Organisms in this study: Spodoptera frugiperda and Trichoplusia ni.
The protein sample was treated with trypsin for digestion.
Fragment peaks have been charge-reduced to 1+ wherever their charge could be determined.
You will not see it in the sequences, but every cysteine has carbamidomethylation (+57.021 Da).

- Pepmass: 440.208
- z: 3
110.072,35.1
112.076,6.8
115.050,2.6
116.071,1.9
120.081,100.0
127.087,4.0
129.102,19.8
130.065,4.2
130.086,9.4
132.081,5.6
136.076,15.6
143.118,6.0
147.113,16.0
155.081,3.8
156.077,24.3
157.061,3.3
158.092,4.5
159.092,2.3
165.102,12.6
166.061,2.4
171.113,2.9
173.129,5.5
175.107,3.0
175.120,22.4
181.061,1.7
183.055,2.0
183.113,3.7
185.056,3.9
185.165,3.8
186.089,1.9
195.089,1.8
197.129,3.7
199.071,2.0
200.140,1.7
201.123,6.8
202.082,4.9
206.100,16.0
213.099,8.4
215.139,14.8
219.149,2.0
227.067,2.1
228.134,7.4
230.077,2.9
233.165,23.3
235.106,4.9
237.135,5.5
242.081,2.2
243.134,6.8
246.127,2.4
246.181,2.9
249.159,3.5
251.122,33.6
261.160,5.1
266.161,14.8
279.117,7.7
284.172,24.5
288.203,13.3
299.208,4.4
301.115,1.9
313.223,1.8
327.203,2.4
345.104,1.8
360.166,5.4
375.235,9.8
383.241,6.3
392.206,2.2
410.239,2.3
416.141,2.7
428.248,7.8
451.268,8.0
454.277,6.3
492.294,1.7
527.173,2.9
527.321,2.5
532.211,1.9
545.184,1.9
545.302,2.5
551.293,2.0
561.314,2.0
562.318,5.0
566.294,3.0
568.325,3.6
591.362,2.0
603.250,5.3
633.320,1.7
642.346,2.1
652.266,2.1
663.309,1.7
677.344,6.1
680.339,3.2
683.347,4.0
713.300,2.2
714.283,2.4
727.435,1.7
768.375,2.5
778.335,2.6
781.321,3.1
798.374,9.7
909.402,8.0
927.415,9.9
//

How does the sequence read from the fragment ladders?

Taking the precursor at m/z 440.208 with its charge of 3+, we get a neutral mass of 1317.602 Da.

y series read C-terminus first; origin at water plus a proton (19.018):
y1 147.113: +128.095 = K
y2 284.172: +137.059 = H
y3 383.241: +99.069 = V
y4 454.277: +71.036 = A
y5 568.325: +114.048 = N
y6 683.347: +115.022 = D
y7 798.374: +115.027 = D
y8 927.415: +129.041 = E
Delta mass, final y ion to intact peptide (MH+): 391.19 = an unassigned stretch

From these steps alone: [391.19 Da]EDDNAVHK.

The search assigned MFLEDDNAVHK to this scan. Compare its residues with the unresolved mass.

- MFL: calculated 391.193, observed 391.19
Peptide mass: 1317.602 Da (calculated).

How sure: 99%
Fragment matches: 110.072 H immonium; 120.081 F immonium; 129.102 y1-H2O; 130.086 y1-NH3; 147.113 y1; 251.122 a2; 266.161 y2-H2O; 279.117 b2; 284.172 y2; 301.115 internal DNA; 345.104 internal DDN; 383.241 y3; 416.141 internal DDNA; 454.277 y4; 551.293 y5-NH3; 568.325 y5; 683.347 y6; 798.374 y7; 909.402 y8-H2O; 927.415 y8